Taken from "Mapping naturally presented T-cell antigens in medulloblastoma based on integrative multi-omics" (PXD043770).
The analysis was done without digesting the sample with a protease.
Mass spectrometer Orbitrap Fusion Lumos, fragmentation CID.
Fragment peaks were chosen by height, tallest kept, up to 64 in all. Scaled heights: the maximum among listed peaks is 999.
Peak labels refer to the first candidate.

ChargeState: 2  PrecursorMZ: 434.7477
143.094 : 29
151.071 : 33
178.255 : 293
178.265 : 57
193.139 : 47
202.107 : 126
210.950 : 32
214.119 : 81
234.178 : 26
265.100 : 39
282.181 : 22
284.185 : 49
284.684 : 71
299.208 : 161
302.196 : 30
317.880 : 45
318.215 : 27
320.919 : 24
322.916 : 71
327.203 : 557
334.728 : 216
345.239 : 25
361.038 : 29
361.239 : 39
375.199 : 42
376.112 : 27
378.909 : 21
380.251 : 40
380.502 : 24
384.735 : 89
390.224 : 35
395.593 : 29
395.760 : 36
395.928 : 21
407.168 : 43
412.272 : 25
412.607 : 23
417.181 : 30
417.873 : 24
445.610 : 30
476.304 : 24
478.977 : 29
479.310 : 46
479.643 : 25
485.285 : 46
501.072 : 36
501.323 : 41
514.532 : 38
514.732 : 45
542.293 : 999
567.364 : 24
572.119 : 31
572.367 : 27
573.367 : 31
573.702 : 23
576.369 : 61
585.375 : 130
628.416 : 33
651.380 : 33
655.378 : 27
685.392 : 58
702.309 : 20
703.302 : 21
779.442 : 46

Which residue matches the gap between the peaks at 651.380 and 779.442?
Taking the difference yields 128.062, in agreement with glutamine (Q), residue mass 128.059.

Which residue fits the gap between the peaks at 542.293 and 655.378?
It works out to 113.085, which fits leucine or isoleucine (L/I) (residue mass 113.084).

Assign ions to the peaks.
214.119 b_3, 299.208 a_4, 327.203 b_4, 542.293 y_5, 651.380 b_7, 655.378 y_6, 779.442 b_8

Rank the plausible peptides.
GGVLPNIQA
Confidence in the match: high

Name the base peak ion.
mz=542.293; ion=y_5; description=the last 5 residues (PNIQA), charge 1+

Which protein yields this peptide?
Histone H2A type 1-A (H2AC1, Q96QV6), residues 106 to 114 (other genes whose proteins hold it: 12).

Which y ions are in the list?
y5 and y6.

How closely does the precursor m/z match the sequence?
Theoretical m/z 434.7480; mass error -0.7 ppm.